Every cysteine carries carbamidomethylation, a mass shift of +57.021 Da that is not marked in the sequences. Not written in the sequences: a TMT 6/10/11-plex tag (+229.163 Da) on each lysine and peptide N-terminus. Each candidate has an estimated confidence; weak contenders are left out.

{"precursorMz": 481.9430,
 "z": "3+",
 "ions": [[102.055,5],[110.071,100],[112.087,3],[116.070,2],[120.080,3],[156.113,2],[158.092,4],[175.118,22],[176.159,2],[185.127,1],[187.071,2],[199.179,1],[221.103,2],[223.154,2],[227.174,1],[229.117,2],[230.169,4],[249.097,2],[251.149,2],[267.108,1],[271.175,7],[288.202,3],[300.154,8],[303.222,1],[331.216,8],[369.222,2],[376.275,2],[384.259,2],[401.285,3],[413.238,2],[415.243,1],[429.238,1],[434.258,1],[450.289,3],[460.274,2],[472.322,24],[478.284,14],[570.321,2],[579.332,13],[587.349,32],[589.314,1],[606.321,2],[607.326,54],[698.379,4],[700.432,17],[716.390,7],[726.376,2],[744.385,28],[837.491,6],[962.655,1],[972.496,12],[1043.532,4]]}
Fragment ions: 175.118 (y1 +R) | 288.202 (y2 +L) | 401.285 (y3 +L) | 472.322 (y4 +A) | 587.349 (y5 +D) | 700.432 (y6 +L) | 837.491 (y7 +H) | 331.216 (b1 +T) | 478.284 (b2 +F) | 607.326 (b3 +E) | 744.385 (b4 +H) | 429.238 (b5^2+ +L) | 972.496 (b6 +D) | 1043.532 (b7 +A) | 158.092 (y1-17) | 271.175 (y2-17) | 384.259 (y3-17) | 570.321 (y5-17) | 460.274 (b2-18) | 589.314 (b3-18) | 726.376 (b4-18) | 303.222 (a1) | 450.289 (a2) | 579.332 (a3) | 716.390 (a4) | 185.127 (AL internal) | 187.071 (DA internal) | 199.179 (LL-28 internal) | 223.154 (HL-28 internal) | 227.174 (LL internal) | 229.117 (LD internal) | 249.097 (EH-18 internal) | 251.149 (HL internal) | 267.108 (EH internal) | 300.154 (LDA internal) | 413.238 (LDAL internal) | 102.055 (imm. E) | 110.071 (imm. H) | 112.087 (imm. R-17) | 120.080 (imm. F) | 230.169 (whole tag)
First choice: TFEHLDALLR [secure, 99%]
PTMs: only the fixed ones
Cleavages seen: 9 of 9
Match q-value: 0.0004
From protein: HECT-type E3 ubiquitin transferase (NEMVEDRAFT_v1g170394, A7SGI6)
Species: Nematostella vectensis
Precursor neutral mass: 1442.807 Da

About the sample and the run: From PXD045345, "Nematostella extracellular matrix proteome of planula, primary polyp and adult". The sample was sourced from Nematostella vectensis. Experimental condition: material: decellularized mesoglea (extracellular matrix). Proteolysis was carried out with trypsin. For these measurements the instrument was Q Exactive.